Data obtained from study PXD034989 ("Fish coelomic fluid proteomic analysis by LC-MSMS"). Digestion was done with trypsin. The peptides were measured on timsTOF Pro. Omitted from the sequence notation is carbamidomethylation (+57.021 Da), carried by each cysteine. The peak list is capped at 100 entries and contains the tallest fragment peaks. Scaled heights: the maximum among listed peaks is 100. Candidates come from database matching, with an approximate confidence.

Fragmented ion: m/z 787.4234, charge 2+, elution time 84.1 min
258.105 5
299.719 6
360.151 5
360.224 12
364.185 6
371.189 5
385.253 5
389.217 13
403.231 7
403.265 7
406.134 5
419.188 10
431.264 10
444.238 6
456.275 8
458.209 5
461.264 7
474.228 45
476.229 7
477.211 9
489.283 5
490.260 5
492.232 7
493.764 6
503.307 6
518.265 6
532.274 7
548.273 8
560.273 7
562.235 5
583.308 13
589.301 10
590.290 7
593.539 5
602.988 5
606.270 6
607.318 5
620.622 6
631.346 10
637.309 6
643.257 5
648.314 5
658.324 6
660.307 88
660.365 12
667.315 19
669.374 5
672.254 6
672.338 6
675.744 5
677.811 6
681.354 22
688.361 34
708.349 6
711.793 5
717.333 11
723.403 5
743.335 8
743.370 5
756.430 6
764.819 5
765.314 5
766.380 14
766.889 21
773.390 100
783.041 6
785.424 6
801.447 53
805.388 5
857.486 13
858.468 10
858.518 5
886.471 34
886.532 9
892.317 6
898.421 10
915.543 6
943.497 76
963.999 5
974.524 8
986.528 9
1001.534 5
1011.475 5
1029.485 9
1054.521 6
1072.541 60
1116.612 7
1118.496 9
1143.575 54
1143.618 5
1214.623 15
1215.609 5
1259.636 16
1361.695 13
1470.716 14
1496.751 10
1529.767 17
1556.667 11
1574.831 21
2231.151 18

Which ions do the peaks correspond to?
474.228  y4
660.307  y5 +W
773.390  y6 +I
886.471  y7 +I
943.497  y8 +G
1072.541  y9 +E
1143.575  y10 +A
1214.623  y11 +A
1361.695  y12 +F
681.354  y12 2+
360.224  b3 +LVF
431.264  b4 +A
631.346  b6 +AE
688.361  b7 +G
801.447  b8 +I
360.151  y3-NH3
1054.521  y9-H2O
672.338  y12-H2O 2+
660.365  a7
258.105  internal-AEG
371.189  internal-AEGI
389.217  internal-VFAA
419.188  internal-FAAE

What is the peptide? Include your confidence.
LVFAAEGIIWPDSR [99%]

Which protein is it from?
procollagen-lysine 5-dioxygenase (LOC113065908, A0A6P6MBE3, Carassius auratus), residues 126 to 139 (shared; other genes: 31).

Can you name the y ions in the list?
y4, y5, y6, y7, y8, y9, y10, y11 and y12.

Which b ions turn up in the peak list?
b3, b4, b6, b7 and b8.